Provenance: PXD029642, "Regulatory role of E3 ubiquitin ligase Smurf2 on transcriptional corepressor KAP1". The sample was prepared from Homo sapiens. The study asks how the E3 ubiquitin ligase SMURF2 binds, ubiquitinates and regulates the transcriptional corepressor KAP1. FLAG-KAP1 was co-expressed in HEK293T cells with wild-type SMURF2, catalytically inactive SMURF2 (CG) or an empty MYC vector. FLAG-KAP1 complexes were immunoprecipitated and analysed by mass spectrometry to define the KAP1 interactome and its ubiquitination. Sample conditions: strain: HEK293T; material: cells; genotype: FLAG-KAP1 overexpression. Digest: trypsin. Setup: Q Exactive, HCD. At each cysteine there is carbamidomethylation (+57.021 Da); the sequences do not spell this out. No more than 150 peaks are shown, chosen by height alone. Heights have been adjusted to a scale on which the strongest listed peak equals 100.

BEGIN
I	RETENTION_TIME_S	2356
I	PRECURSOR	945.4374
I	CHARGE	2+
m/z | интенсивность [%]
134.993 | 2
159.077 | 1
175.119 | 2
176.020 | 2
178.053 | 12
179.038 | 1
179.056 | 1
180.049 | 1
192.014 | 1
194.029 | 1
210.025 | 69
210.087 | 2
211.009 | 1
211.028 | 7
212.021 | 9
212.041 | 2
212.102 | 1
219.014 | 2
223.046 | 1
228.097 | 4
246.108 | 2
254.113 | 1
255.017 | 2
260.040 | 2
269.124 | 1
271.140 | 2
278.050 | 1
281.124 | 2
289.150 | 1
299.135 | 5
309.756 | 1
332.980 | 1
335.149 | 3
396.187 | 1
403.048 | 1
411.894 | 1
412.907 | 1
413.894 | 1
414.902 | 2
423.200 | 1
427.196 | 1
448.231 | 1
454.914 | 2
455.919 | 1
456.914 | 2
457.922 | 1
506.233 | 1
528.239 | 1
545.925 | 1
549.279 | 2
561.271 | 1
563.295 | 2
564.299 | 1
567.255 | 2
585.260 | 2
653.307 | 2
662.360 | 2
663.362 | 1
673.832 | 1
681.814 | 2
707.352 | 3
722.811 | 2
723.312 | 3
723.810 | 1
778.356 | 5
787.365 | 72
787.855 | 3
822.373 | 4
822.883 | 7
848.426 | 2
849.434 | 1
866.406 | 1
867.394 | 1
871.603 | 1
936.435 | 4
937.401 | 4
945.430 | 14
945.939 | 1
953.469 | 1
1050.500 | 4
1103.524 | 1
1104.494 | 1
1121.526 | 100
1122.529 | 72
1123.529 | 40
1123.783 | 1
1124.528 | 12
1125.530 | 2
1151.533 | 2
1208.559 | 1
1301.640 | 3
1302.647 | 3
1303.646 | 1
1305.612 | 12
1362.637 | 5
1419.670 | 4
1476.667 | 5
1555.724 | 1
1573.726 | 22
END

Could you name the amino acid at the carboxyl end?
Arginine, i.e. R.

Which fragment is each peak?
159.077 (b2+) | 175.119 (y1+) | 212.102 (int. PGG) | 228.097 (b3-H2O+) | 246.108 (b3+) | 269.124 (int. PGGG) | 299.135 (b4-H2O+) | 335.149 (y2+) | 396.187 (b5-H2O+) | 423.200 (int. PGGGPG) | 448.231 (y3+) | 528.239 (b7+) | 549.279 (y4+) | 567.255 (b8-H2O+) | 585.260 (b8+) | 653.307 (y12++) | 681.814 (y13++) | 707.352 (y6+) | 778.356 (y16-H2O++) | 787.365 (y16++) | 822.373 (y7+) | 822.883 (y17++) | 866.406 (y18++) | 936.435 (precursor-H2O++) | 937.401 (y8+) | 945.430 (precursor++) | 945.939 (precursor++ 13C) | 953.469 (b12+) | 1151.533 (y10+) | 1208.559 (y11+) | 1305.612 (y12+) | 1362.637 (y13+) | 1476.667 (y15+) | 1555.724 (b18+) | 1573.726 (y16+)

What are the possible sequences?
GTSAPGGGPGTLDDSATICR
Reliability: 0.99